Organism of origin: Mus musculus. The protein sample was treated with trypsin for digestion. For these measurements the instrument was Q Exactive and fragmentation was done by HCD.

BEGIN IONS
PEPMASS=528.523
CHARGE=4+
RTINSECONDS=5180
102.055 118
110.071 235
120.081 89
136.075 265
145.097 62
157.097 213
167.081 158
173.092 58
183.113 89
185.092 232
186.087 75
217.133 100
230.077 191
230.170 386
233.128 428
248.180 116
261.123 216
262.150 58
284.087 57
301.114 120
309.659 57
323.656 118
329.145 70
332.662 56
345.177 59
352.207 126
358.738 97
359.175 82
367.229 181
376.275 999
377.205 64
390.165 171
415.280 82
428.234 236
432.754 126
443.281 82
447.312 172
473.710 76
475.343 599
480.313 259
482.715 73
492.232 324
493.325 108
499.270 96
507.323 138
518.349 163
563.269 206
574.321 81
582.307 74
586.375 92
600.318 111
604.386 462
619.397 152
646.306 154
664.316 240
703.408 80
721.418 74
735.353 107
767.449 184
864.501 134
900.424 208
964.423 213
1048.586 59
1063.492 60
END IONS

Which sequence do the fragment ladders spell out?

Given a precursor m/z of 528.523 and a charge of 4+, the neutral mass equals 2110.063 Da.

y ions read from the C-terminal end; the starting point is water plus a proton (19.018):
y1 376.275: +357.257 = K(+229.16)
y2 475.343: +99.068 = V
y3 604.386: +129.043 = E
y4 767.449: +163.063 = Y
y5 864.501: +97.052 = P
y7 1048.586: +184.085 = possibly P + S (order not shown)
End of the y ladder to MH+: 1062.48 = an open gap

b ions, from the N-terminus, starting at a proton (1.007):
b1 377.205: +376.198 = M(+15.99) with the terminal +229.16
b2 492.232: +115.027 = D
b3 563.269: +71.037 = A
b4 664.316: +101.047 = T
b5 735.353: +71.037 = A
b7 964.423: +229.070 = possibly D + N (order not shown)
b8 1063.492: +99.069 = V

These steps get as far as [+229.1629]-M[+15.9949]DATA(229.070 Da)V(184.085 Da)PYEVK[+229.1629], leaving the gaps open.

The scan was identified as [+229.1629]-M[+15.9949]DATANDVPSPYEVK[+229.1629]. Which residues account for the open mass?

The gap of 229.070 is ND, calculated 229.070.
The gap of 184.085 is PS, calculated 184.085.
The peptide's calculated mass is 2110.066 Da.

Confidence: 99%
Fragment assignments:
immonium E	102.055
immonium Y	136.075
int(AT-CO)	145.097
int(PS-CO)	157.097
int(PS-H2O)	167.081
int(AT)	173.092
int(PS)	185.092
int(AN)	186.087
int(ND)	230.077
tag ion	230.170
int(PY-CO)	233.128
int(PY)	261.123
int(AND)	301.114
int(NDV)	329.145
y1+	376.275
b1+	377.205
int(PYE)	390.165
b2-CH4SO+	428.234
y5++	432.754
y2+	475.343
b2+	492.232
b3-CH4SO+	499.270
b3+	563.269
y3-H2O+	586.375
b4-CH4SO+	600.318
y3+	604.386
b4-H2O+	646.306
b4+	664.316
b5+	735.353
y4+	767.449
y5+	864.501
b7-CH4SO+	900.424
b7+	964.423
y7+	1048.586
b8+	1063.492